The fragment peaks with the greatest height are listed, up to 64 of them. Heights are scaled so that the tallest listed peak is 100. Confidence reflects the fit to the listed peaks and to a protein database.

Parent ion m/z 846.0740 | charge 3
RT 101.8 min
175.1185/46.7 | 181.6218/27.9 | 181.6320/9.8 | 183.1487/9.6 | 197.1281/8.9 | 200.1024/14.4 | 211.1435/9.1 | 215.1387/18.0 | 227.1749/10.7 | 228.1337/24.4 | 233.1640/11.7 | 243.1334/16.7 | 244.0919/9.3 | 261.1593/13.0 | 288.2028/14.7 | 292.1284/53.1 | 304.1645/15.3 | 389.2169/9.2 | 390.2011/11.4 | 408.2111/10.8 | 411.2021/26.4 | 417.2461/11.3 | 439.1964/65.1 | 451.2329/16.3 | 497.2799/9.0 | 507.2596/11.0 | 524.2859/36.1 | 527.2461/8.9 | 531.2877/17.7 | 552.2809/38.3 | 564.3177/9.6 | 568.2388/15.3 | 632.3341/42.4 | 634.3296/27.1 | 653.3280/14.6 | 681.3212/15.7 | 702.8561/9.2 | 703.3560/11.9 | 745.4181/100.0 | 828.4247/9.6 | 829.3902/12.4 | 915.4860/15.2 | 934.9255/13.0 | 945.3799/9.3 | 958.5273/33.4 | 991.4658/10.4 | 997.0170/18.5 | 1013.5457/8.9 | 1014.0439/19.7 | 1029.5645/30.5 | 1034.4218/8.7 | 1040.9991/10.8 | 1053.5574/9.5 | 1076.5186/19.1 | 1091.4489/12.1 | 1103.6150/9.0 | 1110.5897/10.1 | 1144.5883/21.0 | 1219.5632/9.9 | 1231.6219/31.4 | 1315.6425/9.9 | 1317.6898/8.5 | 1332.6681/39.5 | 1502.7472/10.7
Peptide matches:
* LNEDMACSVAGITSDANVLTNELR [99%]
Elemental formula: C103H174N30O40S2
Matched intensity: 38%
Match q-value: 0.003
Taxon: Cricetulus griseus
Annotation:
175.1185/46.7 [y1] | 181.6218/27.9 [unassigned] | 181.6320/9.8 [unassigned] | 183.1487/9.6 [unassigned] | 197.1281/8.9 [unassigned] | 200.1024/14.4 [unassigned] | 211.1435/9.1 [unassigned] | 215.1387/18.0 [unassigned] | 227.1749/10.7 [unassigned] | 228.1337/24.4 [b2] | 233.1640/11.7 [unassigned] | 243.1334/16.7 [unassigned] | 244.0919/9.3 [unassigned] | 261.1593/13.0 [unassigned] | 288.2028/14.7 [y2] | 292.1284/53.1 [unassigned] | 304.1645/15.3 [unassigned] | 389.2169/9.2 [unassigned] | 390.2011/11.4 [unassigned] | 408.2111/10.8 [unassigned] | 411.2021/26.4 [unassigned] | 417.2461/11.3 [y3] | 439.1964/65.1 [unassigned] | 451.2329/16.3 [unassigned] | 497.2799/9.0 [unassigned] | 507.2596/11.0 [unassigned] | 524.2859/36.1 [unassigned] | 527.2461/8.9 [unassigned] | 531.2877/17.7 [y4] | 552.2809/38.3 [unassigned] | 564.3177/9.6 [unassigned] | 568.2388/15.3 [unassigned] | 632.3341/42.4 [y5] | 634.3296/27.1 [unassigned] | 653.3280/14.6 [unassigned] | 681.3212/15.7 [unassigned] | 702.8561/9.2 [unassigned] | 703.3560/11.9 [unassigned] | 745.4181/100.0 [y6] | 828.4247/9.6 [y16-NH3++] | 829.3902/12.4 [unassigned] | 915.4860/15.2 [unassigned] | 934.9255/13.0 [unassigned] | 945.3799/9.3 [b9-H2O] | 958.5273/33.4 [y8] | 991.4658/10.4 [unassigned] | 997.0170/18.5 [unassigned] | 1013.5457/8.9 [unassigned] | 1014.0439/19.7 [unassigned] | 1029.5645/30.5 [y9] | 1034.4218/8.7 [b10] | 1040.9991/10.8 [unassigned] | 1053.5574/9.5 [unassigned] | 1076.5186/19.1 [unassigned] | 1091.4489/12.1 [b11] | 1103.6150/9.0 [unassigned] | 1110.5897/10.1 [unassigned] | 1144.5883/21.0 [y10] | 1219.5632/9.9 [unassigned] | 1231.6219/31.4 [y11] | 1315.6425/9.9 [y12-NH3] | 1317.6898/8.5 [unassigned] | 1332.6681/39.5 [y12] | 1502.7472/10.7 [unassigned]

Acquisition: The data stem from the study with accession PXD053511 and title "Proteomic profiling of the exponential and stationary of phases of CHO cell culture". Derived from Cricetulus griseus. The sample: strain: CHO-K1GS (non-antibody producing); material: cell pellet; medium: CD FortiCHO with 4 mM L-glutamine; treatment: cycloheximide before harvest; dose: 100 µg/ml for 5 min; time: 96 h (exponential phase). Cleaved with trypsin. The instrument in this experiment was Orbitrap Eclipse; ions were fragmented by HCD.